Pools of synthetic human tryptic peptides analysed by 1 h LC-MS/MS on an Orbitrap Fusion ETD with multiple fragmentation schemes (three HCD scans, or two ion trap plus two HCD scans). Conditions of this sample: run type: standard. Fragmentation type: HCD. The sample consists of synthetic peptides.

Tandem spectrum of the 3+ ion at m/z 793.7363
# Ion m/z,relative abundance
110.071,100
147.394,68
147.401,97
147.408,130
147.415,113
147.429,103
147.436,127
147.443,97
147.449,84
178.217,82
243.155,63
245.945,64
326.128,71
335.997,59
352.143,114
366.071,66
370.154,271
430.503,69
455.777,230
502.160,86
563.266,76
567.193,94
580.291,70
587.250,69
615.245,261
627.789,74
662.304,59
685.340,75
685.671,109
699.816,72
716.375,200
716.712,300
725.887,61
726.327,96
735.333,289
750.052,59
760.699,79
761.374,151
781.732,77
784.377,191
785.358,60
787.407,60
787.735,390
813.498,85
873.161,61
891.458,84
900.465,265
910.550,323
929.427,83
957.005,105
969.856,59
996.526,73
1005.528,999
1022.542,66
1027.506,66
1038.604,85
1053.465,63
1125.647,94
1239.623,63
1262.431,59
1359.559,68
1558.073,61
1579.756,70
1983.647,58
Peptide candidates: {"MTHPLPHDSHTSGAPPLVNKSR": "highly likely, 90%"}
Explained intensity: 58%
Assigned peaks:
110.071,immonium H
352.143,b3-H2O
370.154,b3
455.777,y8^2
580.291,b5
627.789,b11^2
662.304,b12-H2O^2
699.816,b13^2
716.375,y20^3
716.712,y20^3 isotope
725.887,y14^2
726.327,b14-H2O^2
735.333,b14^2
750.052,y21^3
787.735,prec-H2O^3
813.498,y7
891.458,y17-H2O^2
900.465,y17^2
910.550,y8
929.427,b8
957.005,y18^2
996.526,y19-H2O^2
1005.528,y19^2
1038.604,y10
1125.647,y11